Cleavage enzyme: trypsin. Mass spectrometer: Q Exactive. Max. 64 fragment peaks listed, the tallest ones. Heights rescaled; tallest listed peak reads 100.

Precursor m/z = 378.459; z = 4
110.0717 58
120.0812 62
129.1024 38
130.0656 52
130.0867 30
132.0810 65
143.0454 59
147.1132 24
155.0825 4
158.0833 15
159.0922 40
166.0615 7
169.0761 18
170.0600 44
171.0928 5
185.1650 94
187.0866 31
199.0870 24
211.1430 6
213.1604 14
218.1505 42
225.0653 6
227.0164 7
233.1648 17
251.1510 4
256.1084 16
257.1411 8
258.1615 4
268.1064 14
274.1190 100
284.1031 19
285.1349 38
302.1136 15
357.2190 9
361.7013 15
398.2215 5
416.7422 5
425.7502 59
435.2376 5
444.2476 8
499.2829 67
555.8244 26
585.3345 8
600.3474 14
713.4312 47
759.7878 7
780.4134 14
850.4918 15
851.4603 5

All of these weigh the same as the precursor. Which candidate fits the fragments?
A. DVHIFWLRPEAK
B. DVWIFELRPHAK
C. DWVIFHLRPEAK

C
Looking at matched b and y ions, we get 6 for A, 6 for B and 11 for C.

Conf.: 0.99
Peaks accounted for:
110.0717,imm H
120.0812,imm F
129.1024,y1-H2O
130.0867,y1-NH3
147.1132,y1
159.0922,imm W
185.1650,VI-CO internal
213.1604,VI internal
218.1505,y2
251.1510,HL internal
257.1411,FH-CO internal
274.1190,a2
284.1031,b2-H2O
285.1349,FH internal
302.1136,b2
357.2190,y6²⁺
398.2215,IFH internal
416.7422,y7-H2O²⁺
425.7502,y7²⁺
444.2476,y4
499.2829,y8²⁺
555.8244,y9²⁺
600.3474,y5
713.4312,y6
850.4918,y7